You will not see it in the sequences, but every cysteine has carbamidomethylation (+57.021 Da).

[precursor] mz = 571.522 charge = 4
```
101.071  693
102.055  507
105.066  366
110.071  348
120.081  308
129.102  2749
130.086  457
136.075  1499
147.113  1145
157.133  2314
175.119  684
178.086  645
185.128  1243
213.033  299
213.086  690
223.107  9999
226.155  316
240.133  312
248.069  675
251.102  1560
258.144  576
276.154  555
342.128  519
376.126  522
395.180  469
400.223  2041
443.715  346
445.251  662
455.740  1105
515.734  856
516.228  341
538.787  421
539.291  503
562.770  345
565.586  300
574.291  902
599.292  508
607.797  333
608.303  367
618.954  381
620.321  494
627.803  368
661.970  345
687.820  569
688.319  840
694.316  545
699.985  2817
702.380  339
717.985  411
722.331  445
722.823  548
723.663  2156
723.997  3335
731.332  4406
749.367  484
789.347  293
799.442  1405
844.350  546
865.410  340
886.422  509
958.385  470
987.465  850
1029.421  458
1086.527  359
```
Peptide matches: {"LANEERDAENPDEPKEGVNR picked at isotope +1": "90%"}
Molecular formula: C92H148N30O38
Bond coverage: 10 of 19
Source protein: Rab3 GTPase-activating protein non-catalytic subunit (RAB3GAP2, Q9H2M9)
Position in protein: 958-977
Precursor neutral mass: 2282.059 Da (M+1 peak)
Order not shown by the fragments: E5-E9, N10-E13, G17-N19
Peak annotations:
imm E: 102.055
a2: 157.133
y1: 175.119
b2: 185.128
internal PDE: 342.128
y7++: 400.223
y4: 445.251
y8-H2O++: 455.740
y5: 574.291
y16+++: 618.954
y11++: 627.803
y17+++: 661.970
y18+++: 699.985
y6: 702.380
y19+++: 723.663
y19+++ M+1: 723.997
y7: 799.442

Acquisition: The sample under study is from Homo sapiens. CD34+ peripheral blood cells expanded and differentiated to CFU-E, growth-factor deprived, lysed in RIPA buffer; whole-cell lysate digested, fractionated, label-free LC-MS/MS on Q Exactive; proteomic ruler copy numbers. Sample details: strain: primary erythroid progenitor (CFU-E) cells; material: whole cell lysate; clinical group: healthy donor; treatment: unstimulated, growth factor deprived; method: label-free LC-MS/MS, Q Exactive. Digest: trypsin. Ion dissociation was performed by HCD.